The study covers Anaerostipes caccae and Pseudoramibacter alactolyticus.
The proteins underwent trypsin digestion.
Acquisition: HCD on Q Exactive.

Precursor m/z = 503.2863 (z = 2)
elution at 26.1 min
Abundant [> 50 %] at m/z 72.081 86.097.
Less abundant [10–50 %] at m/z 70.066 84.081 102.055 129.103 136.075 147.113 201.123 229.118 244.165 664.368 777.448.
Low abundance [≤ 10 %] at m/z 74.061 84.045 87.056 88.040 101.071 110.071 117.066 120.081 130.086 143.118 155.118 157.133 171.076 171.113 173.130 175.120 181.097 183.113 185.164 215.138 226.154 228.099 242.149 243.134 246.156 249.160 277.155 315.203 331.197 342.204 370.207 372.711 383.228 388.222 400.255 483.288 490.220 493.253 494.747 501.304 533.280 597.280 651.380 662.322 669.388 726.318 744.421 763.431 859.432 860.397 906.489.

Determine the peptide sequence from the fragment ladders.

The precursor is at m/z 503.2863, its charge is 2+, and its neutral mass is 1004.558 Da.

y ladder as read from the C-terminus, with water plus a proton (19.018) as the base:
y1 147.113: +128.095 = K
y2 244.165: +97.052 = P
y3 331.197: +87.032 = S
y4 388.222: +57.025 = G
y5 501.304: +113.082 = L/I
y6 664.368: +163.064 = Y
y7 777.448: +113.080 = L/I
y8 906.489: +129.041 = E
What is left from the last y ion to MH+: 99.08 = V

The b-ion series, read from the N-terminus, with a start of 1.007 (one proton):
b2 229.118: +228.111 = possibly D + L/I, or E + V, or M + P
b3 342.204: +113.086 = L/I

For the matched peptide, VEIYLGSPK, the calculated mass is 1004.554 Da. Caveat: nothing in these steps tells L from I.

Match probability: 0.99
Assigned peaks: 70.066 immonium P; 72.081 immonium V; 84.045 immonium E-H2O; 84.081 immonium K-NH3; 86.097 immonium L/I; 102.055 immonium E; 129.103 y(1)-H2O; 130.086 y(1)-NH3; 136.075 immonium Y; 143.118 int(LG-CO); 147.113 y(1); 171.113 int(LG); 201.123 a(2); 215.138 int(EI-CO); 226.154 y(2)-H2O; 229.118 b(2); 242.149 y(5)-H2O²⁺; 243.134 int(EI); 244.165 y(2); 249.160 int(IY-CO); 277.155 int(IY); 331.197 y(3); 342.204 b(3); 370.207 y(4)-H2O; 388.222 y(4); 483.288 y(5)-H2O; 501.304 y(5); 664.368 y(6); 777.448 y(7); 906.489 y(8)